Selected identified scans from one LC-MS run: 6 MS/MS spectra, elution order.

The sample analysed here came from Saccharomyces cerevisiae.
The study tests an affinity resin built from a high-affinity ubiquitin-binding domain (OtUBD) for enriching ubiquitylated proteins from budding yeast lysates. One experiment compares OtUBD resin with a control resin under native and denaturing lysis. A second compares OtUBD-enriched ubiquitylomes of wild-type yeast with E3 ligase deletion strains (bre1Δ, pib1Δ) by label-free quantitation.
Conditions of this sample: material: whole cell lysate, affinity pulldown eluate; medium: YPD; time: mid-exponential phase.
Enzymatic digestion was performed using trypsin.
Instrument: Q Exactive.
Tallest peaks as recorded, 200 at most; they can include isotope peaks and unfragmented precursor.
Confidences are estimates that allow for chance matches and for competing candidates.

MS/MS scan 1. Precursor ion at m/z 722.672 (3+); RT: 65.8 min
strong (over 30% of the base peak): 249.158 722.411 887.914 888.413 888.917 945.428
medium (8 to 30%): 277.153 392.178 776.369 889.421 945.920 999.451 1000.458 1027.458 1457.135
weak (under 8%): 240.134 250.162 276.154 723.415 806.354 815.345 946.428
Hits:
  IYDPELMRQEDEENKEK (0.90)
Peak identities:
m/z 249.16: a2
m/z 250.16: a2+i
m/z 276.15: y2
m/z 277.15: b2
m/z 392.18: b3
m/z 776.37: y6
m/z 887.91: y14^2
m/z 888.41: y14^2+i
m/z 888.92: y14^2+2i
m/z 889.42: y14^2+3i
m/z 945.43: y15^2

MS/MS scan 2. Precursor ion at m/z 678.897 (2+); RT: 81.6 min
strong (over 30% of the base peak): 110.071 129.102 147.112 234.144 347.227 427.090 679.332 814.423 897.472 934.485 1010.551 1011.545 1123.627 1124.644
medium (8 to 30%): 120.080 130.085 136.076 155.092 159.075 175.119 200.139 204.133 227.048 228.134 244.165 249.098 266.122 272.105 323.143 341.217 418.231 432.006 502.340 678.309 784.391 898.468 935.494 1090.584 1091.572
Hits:
  IRQEDAALLLSK (0.90)
Peak identities:
m/z 129.10: y1-H2O
m/z 130.09: y1-NH3
m/z 147.11: y1
m/z 234.14: y2
m/z 347.23: y3
m/z 784.39: b7
m/z 897.47: b8
m/z 898.47: b8+i
m/z 1010.55: b9
m/z 1123.63: b10

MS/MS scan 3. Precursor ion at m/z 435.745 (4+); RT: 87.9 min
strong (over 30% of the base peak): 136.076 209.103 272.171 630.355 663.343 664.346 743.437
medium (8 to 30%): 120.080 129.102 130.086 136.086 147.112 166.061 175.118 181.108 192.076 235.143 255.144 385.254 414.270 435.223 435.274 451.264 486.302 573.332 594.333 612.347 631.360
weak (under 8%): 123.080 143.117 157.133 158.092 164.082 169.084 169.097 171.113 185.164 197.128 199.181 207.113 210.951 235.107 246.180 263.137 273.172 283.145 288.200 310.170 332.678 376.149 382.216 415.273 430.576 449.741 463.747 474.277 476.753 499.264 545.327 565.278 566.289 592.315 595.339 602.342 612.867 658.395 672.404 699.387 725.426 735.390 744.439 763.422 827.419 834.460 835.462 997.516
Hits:
  NKHNAVVYAIGSTIPR (0.99)
Peak identities:
m/z 136.08: immonium Y
m/z 143.12: int. AV-CO
m/z 158.09: y1-NH3
m/z 171.11: int. AV
m/z 175.12: y1
m/z 207.11: int. YA-CO
m/z 235.11: int. YA
m/z 235.14: y4-NH3^2
m/z 255.14: b7^3
m/z 263.14: int. VY
m/z 272.17: y2
m/z 273.17: y2+i
m/z 283.15: b5^2
m/z 332.68: b6^2
m/z 382.22: b7^2
m/z 385.25: y3
m/z 463.75: b8^2
m/z 486.30: y4
m/z 499.26: b9^2
m/z 565.28: b5
m/z 573.33: y5
m/z 612.35: y6-H2O
m/z 630.36: y6
m/z 631.36: y6+i
m/z 725.43: y7-H2O
m/z 743.44: y7
m/z 744.44: y7+i
m/z 763.42: b7
m/z 997.52: b9

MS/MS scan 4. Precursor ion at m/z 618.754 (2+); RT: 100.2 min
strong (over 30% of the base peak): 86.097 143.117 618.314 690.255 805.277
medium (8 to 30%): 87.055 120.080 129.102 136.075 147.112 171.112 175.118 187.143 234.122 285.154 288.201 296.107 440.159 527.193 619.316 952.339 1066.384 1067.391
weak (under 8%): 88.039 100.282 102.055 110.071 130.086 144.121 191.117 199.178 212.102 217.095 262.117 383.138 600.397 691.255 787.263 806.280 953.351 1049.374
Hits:
  GINFDYSGSC[+45.9877]K (0.99)
Peak identities:
m/z 86.10: immonium L/I
m/z 87.06: immonium N
m/z 88.04: immonium D
m/z 120.08: immonium F
m/z 129.10: y1-H2O
m/z 130.09: y1-NH3
m/z 136.08: immonium Y
m/z 143.12: a2
m/z 144.12: a2+i
m/z 147.11: y1
m/z 171.11: b2
m/z 234.12: int. NF-CO
m/z 262.12: int. NF
m/z 285.15: b3
m/z 296.11: y2
m/z 383.14: y3
m/z 440.16: y4
m/z 527.19: y5
m/z 690.26: y6
m/z 691.26: y6+i
m/z 787.26: y7-H2O
m/z 805.28: y7
m/z 806.28: y7+i
m/z 952.34: y8
m/z 953.35: y8+i
m/z 1049.37: y9-NH3
m/z 1066.38: y9
m/z 1067.39: y9+i

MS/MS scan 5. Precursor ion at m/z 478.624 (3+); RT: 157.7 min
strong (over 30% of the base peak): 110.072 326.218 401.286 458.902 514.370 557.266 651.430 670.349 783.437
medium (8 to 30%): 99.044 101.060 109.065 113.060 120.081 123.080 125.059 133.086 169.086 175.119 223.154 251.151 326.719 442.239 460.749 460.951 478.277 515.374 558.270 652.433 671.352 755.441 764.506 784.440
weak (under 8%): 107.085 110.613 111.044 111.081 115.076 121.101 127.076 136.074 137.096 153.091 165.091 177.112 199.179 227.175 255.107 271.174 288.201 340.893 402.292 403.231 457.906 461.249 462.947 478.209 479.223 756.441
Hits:
  DRLGDILHIILR (0.99)
Peak identities:
m/z 110.07: immonium H
m/z 175.12: y1
m/z 199.18: int. IL-CO
m/z 223.15: int. LH-CO
m/z 227.18: int. IL
m/z 251.15: int. LH
m/z 255.11: b2-NH3
m/z 271.17: y2-NH3
m/z 288.20: y2
m/z 326.22: y5^2
m/z 326.72: y5^2+i
m/z 401.29: y3
m/z 402.29: y3+i
m/z 442.24: b4
m/z 460.75: b8^2
m/z 461.25: b8^2+i
m/z 514.37: y4
m/z 515.37: y4+i
m/z 557.27: b5
m/z 558.27: b5+i
m/z 651.43: y5
m/z 652.43: y5+i
m/z 670.35: b6
m/z 671.35: b6+i
m/z 755.44: a7
m/z 756.44: a7+i
m/z 764.51: y6
m/z 783.44: b7
m/z 784.44: b7+i

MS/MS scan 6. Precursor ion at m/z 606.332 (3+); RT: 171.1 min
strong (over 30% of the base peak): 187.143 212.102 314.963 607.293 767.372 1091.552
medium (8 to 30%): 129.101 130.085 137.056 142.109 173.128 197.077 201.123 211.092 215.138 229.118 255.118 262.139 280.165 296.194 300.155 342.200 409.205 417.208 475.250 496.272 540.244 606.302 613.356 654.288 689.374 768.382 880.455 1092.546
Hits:
  VTLVEALPNILNMFDK (0.99)
Peak identities:
m/z 129.10: y1-H2O
m/z 130.09: y1-NH3
m/z 173.13: a2
m/z 201.12: b2
m/z 262.14: y2
m/z 296.19: b3-H2O
m/z 300.16: int. VEA
m/z 342.20: int. LVE
m/z 409.21: y3
m/z 540.24: y4
m/z 613.36: b6
m/z 654.29: y5
m/z 767.37: y6
m/z 768.38: y6+i
m/z 880.46: y7
m/z 1091.55: y9